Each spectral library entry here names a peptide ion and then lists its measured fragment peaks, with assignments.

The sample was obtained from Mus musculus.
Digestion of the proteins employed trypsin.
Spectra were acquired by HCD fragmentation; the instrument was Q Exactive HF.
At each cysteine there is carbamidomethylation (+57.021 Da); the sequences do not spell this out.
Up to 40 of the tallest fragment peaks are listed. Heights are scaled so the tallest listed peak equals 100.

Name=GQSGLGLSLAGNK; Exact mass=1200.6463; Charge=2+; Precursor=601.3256
Mass & Rel. Int. & annotation \\
175.1182 & 100 &  \\
595.2618 & 92 &  \\
129.1017 & 69 & y1-H2O \\
187.0861 & 60 &  \\
186.0864 & 57 & b2 \\
943.4053 & 56 &  \\
230.1276 & 50 &  \\
258.1208 & 47 &  \\
759.4445 & 40 & y8 \\
758.3271 & 38 &  \\
120.0804 & 38 &  \\
589.3289 & 36 & y6 \\
169.0603 & 35 & b2-NH3 \\
1016.5602 & 35 & y11 \\
1021.4879 & 32 &  \\
158.0923 & 32 & a2 \\
372.1646 & 31 &  \\
511.2520 & 29 &  \\
389.2105 & 28 & y4 \\
257.1586 & 27 &  \\
136.0746 & 27 &  \\
132.0806 & 26 &  \\
829.3644 & 26 &  \\
159.0909 & 26 &  \\
129.0650 & 24 &  \\
328.1303 & 23 &  \\
578.2318 & 18 &  \\
318.1764 & 17 & y3 \\
924.4374 & 17 &  \\
929.5411 & 16 & y10 \\
593.8124 & 15 &  \\
147.1114 & 15 & y1 \\
152.0332 & 15 &  \\
760.4293 & 14 &  \\
343.1956 & 14 & y7-NH3 2+ \\
141.0647 & 14 &  \\
226.1162 & 14 &  \\
443.2014 & 13 &  \\
130.0853 & 13 & y1-NH3 \\
318.1205 & 12 &  \\
Posterior probability: 0.99

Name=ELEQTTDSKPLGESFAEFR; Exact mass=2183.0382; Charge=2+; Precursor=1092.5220
Mass & Rel. Int. & annotation \\
1152.5608 & 100 & y10 \\
1153.5480 & 26 &  \\
322.1857 & 20 & y2 \\
1367.6752 & 19 & y12 \\
175.1188 & 18 & y1 \\
129.1016 & 16 &  \\
222.1623 & 13 &  \\
942.4241 & 12 & y8 \\
243.1328 & 12 & b2 \\
1583.7523 & 11 & y14 \\
1083.5079 & 10 & prec-H2O 2+ \\
258.1067 & 10 & internal-EQ \\
756.3610 & 9 & y6 \\
215.1376 & 9 & a2 \\
583.2730 & 9 & b5-H2O \\
216.1333 & 9 & internal-SK \\
1280.6643 & 8 & y11 \\
225.1225 & 5 & b2-H2O \\
1482.7131 & 5 & y13 \\
234.1435 & 5 &  \\
147.1122 & 5 &  \\
1055.5129 & 4 & y9 \\
1684.8092 & 4 & y15 \\
213.0863 & 4 &  \\
130.0855 & 4 &  \\
230.1134 & 4 & internal-QT \\
817.3554 & 4 & b7 \\
359.1561 & 4 & internal-EQT \\
906.9453 & 4 & y16 2+ \\
341.1433 & 3 & internal-EQT-H2O \\
120.0803 & 3 & immonium F \\
372.1799 & 3 & b3 \\
313.1485 & 3 &  \\
1464.6776 & 3 &  \\
240.0973 & 3 & internal-EQ-H2O \\
907.4222 & 3 &  \\
201.0872 & 3 & internal-AE \\
248.1598 & 3 &  \\
128.0570 & 3 &  \\
212.1024 & 3 & internal-QT-H2O \\
Posterior probability: 0.99

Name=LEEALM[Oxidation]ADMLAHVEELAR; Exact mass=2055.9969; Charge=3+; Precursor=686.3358
Mass & Rel. Int. & annotation \\
215.1378 & 100 & a2 \\
243.1327 & 83 & b2 \\
853.4489 & 56 & y7 \\
924.4843 & 52 & y8 \\
120.0805 & 45 &  \\
136.0751 & 31 &  \\
617.3253 & 31 & y5 \\
175.1182 & 30 & y1 \\
716.3885 & 30 & y6 \\
1037.5673 & 23 & y9 \\
129.1016 & 22 &  \\
201.0861 & 21 & internal-EA \\
443.2056 & 20 & b4 \\
372.1761 & 20 & b3 \\
1354.6747 & 19 & y12 \\
751.3545 & 18 & y13 2+ \\
1283.6279 & 17 & y11 \\
180.1007 & 17 &  \\
197.1270 & 15 &  \\
427.2268 & 15 & y7 2+ \\
334.1042 & 15 & internal-M[Oxidation]AD \\
201.1229 & 14 &  \\
677.8373 & 14 & y12 2+ \\
1168.6028 & 13 & y10 \\
169.1328 & 13 &  \\
219.0778 & 12 & internal-M[Oxidation]A \\
330.1262 & 12 & internal-EEA \\
314.1692 & 12 & internal-EAL \\
259.0911 & 12 & internal-EE \\
359.2372 & 11 & y3 \\
185.1279 & 11 & internal-AL \\
488.2760 & 11 & y4 \\
221.7606 & 10 &  \\
147.1118 & 10 &  \\
1038.5577 & 10 &  \\
584.8051 & 10 & y10 2+ \\
241.0802 & 9 & internal-EE-H2O \\
811.4141 & 9 &  \\
719.3539 & 9 & y13-CH4SO 2+ \\
775.8991 & 8 &  \\
Posterior probability: 0.99